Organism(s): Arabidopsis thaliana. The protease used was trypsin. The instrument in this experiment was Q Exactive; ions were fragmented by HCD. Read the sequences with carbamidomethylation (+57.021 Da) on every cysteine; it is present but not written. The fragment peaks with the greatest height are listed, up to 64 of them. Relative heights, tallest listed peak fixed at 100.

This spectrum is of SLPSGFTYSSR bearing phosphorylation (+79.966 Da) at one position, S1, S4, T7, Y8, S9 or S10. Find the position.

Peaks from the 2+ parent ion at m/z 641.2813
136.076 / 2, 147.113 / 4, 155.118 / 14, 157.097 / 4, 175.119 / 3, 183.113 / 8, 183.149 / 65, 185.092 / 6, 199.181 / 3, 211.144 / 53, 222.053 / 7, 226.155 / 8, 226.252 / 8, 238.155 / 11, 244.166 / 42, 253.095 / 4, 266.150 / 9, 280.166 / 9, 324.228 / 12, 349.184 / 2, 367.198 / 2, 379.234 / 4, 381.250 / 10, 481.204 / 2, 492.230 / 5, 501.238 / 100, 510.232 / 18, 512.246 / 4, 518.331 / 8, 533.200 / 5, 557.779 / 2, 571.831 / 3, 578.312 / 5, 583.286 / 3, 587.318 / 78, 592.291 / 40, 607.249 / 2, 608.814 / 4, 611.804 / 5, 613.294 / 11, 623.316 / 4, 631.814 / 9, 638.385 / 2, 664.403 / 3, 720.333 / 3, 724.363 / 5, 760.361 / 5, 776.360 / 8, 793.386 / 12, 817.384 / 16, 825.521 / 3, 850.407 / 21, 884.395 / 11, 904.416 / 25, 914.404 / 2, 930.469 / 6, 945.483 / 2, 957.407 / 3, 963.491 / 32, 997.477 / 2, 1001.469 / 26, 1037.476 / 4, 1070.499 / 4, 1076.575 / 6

It sits on S1: S[+79.9663]LPSGFTYSSR. Agreement with y9++ at 501.238, y8+ at 904.416 and y9+ at 1001.469 is found for S1 but not for S4. What is seen for y9++ at 501.238, y8+ at 904.416 and y9+ at 1001.469 fits S1 and does not fit T7. What is seen for y9++ at 501.238, y8+ at 904.416 and y9+ at 1001.469 fits S1 and does not fit Y8.

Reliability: high
Ion assignments:
ion	m/z
y9++	501.238
precursor-H3PO4++	592.291
y9+	1001.469
y8+	904.416
y7+	817.384
y5+	613.294
b3-H3PO4+	280.166
b2-H3PO4+	183.113
y6+	760.361
y9-H2O++	492.230
y4+	512.246
a2+	253.095
y1+	175.119
y3+	349.184
y10++	557.779
b4-H3PO4+	367.198
immonium Y	136.076